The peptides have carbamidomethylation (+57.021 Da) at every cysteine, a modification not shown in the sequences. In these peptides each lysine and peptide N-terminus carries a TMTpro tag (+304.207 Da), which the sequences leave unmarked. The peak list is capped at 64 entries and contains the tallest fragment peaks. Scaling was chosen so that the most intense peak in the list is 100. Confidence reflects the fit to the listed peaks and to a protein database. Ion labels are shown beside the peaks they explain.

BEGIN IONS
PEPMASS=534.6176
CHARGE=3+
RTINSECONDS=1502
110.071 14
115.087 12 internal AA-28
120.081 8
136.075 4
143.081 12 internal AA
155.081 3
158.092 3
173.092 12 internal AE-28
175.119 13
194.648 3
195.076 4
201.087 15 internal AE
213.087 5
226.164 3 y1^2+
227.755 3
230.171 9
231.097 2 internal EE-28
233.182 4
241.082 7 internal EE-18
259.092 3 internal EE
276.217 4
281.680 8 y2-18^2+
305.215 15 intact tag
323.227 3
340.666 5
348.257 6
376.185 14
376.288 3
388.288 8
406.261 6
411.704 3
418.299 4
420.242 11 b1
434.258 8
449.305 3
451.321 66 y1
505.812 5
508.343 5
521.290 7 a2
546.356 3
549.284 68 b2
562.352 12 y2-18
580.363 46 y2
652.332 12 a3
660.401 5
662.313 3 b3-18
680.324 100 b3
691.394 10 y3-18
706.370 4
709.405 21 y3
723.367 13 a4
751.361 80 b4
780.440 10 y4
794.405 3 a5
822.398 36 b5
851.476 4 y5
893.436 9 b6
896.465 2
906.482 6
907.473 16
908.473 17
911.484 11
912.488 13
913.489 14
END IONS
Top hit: DEMAAAEEK
How sure: 99%
Mods: only the fixed ones | Elemental formula: C55[13C]14H114N12[15N]4O24S | Calculated monoisotopic mass: 1600.8264 Da | Mass error: +2.9 ppm | Matched intensity: 71% | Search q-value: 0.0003 | From protein: E3 ubiquitin-protein ligase RNF213 (RNF213, Q63HN8) | Taxon: Homo sapiens | Observed mass: 1600.831 Da

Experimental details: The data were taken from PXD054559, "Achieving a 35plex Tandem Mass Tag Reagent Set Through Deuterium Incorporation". Sample origin: Homo sapiens. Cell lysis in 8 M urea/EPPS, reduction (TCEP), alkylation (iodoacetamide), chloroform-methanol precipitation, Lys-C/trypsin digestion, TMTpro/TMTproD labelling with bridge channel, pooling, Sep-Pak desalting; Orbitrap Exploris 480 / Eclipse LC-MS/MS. Sample details: material: cells. Protease for the digest: trypsin. Tandem mass spectra were obtained by HCD.